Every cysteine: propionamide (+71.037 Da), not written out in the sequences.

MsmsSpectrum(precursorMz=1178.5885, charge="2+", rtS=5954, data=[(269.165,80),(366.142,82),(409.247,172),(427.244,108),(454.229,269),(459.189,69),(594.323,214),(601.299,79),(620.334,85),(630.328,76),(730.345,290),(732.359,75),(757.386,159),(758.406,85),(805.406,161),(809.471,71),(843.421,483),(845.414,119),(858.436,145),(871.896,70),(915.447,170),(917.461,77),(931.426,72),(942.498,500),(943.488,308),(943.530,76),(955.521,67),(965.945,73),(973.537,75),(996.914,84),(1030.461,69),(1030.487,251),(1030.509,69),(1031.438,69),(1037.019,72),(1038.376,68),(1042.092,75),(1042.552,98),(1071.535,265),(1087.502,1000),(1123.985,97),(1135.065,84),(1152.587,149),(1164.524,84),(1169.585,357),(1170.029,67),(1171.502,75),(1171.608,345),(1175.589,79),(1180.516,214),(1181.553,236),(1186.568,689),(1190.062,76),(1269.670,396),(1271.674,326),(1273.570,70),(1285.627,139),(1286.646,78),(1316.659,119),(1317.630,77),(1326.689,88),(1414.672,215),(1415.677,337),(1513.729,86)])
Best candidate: DPAGIFELVEVVGN[Deamidated]GTYGQVYK
Posterior probability: 98%
Competing matches: none close
Mods: deamidation on N14
Formula: C108H162N24O35
Theoretical neutral mass: 2355.1634 Da
Intensity explained: 61%
Cleavages seen: 15 of 21
Stretches of unproven order: D1-A3, G4-I5, G18-Q19, V20-K22
Labelled peaks: y3 409.247; y5 594.323; y6 757.386; y7 858.436; y8 915.447; y9 1030.487; y10 1087.502; y11 1186.568; y12 1285.627; y13 1414.672; y14 1513.729; y19++ 1037.019; b5 454.229; b6 601.299; b7 730.345; b8 843.421; b9 942.498; b10 1071.535; b12 1269.670; b13 1326.689; y15-NH3++ 805.406; b11-H2O 1152.587; precursor-H2O++ 1169.585; y13 isotope 1415.677

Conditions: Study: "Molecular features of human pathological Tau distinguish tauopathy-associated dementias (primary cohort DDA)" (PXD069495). The biological material was derived from Homo sapiens. Recorded for this sample: material: cerebral cortex; clinical group: chronic traumatic encephalopathy; extract: sarkosyl-insoluble fraction. Proteins were proteolysed with trypsin. Acquired on timsTOF Pro.